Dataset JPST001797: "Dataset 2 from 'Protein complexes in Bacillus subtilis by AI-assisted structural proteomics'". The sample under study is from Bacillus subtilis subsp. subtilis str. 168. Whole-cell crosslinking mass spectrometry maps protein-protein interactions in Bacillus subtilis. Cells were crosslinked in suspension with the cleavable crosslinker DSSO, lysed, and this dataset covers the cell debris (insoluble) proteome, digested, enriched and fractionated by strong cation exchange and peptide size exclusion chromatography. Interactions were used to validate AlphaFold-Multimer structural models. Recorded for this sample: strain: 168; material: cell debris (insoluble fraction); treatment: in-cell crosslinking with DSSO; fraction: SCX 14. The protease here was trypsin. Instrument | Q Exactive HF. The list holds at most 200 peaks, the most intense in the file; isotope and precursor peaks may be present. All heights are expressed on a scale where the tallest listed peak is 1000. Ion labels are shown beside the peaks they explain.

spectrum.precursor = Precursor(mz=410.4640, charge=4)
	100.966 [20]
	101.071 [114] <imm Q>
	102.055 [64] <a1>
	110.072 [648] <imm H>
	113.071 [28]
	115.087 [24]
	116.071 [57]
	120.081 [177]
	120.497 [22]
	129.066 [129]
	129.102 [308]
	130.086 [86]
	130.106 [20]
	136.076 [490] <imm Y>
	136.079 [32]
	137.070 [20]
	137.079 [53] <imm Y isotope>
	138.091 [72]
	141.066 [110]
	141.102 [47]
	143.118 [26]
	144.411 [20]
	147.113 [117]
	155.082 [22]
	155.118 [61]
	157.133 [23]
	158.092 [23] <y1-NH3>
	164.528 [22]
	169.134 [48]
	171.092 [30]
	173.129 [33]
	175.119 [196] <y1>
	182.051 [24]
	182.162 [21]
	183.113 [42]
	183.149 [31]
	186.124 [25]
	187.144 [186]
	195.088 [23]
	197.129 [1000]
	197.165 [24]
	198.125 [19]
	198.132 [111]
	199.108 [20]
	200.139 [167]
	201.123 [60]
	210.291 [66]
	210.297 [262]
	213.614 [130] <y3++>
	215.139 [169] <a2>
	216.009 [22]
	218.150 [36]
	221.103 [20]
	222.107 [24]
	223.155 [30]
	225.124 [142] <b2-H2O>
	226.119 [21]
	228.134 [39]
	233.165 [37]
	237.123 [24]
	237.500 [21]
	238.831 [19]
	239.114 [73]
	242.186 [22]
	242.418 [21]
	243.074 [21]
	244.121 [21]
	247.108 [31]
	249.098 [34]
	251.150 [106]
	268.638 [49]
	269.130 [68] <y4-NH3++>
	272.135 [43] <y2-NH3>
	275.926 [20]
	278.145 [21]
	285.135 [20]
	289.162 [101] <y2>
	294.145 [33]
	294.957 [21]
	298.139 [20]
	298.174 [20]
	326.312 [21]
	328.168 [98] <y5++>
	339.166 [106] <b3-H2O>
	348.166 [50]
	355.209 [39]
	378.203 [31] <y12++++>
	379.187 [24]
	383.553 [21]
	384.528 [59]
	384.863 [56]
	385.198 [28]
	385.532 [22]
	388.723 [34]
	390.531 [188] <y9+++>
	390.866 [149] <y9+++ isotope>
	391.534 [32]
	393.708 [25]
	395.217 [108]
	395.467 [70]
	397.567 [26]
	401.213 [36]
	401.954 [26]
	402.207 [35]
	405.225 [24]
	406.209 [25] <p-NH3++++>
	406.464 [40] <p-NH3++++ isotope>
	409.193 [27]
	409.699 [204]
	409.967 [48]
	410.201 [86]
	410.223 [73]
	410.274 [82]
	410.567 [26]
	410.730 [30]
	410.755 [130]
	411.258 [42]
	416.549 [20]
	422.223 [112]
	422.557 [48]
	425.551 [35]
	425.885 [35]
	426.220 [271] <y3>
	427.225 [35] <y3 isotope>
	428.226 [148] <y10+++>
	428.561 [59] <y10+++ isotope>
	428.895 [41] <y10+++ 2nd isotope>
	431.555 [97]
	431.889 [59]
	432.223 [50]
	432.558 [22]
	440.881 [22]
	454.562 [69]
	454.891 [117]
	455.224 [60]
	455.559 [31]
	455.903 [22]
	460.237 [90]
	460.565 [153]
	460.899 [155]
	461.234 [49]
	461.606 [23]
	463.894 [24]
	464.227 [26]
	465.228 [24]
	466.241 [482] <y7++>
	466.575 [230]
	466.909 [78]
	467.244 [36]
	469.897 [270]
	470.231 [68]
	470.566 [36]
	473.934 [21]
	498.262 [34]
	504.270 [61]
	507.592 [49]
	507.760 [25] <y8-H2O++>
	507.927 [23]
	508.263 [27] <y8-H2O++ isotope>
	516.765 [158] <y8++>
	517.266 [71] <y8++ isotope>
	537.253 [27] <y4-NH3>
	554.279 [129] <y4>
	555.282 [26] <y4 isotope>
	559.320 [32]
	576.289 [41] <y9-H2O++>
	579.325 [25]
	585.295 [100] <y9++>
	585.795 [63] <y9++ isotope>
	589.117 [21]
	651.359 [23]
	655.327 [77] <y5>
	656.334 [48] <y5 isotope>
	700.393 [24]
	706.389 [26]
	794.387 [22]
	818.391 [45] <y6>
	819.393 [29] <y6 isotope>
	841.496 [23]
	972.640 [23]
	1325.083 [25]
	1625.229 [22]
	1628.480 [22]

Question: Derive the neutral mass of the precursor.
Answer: 1637.827 Da, which is the difference m/z − 1.00728 multiplied by 4.

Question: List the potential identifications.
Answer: {"ELNLHTLYTQHNR": "secure, 99%"}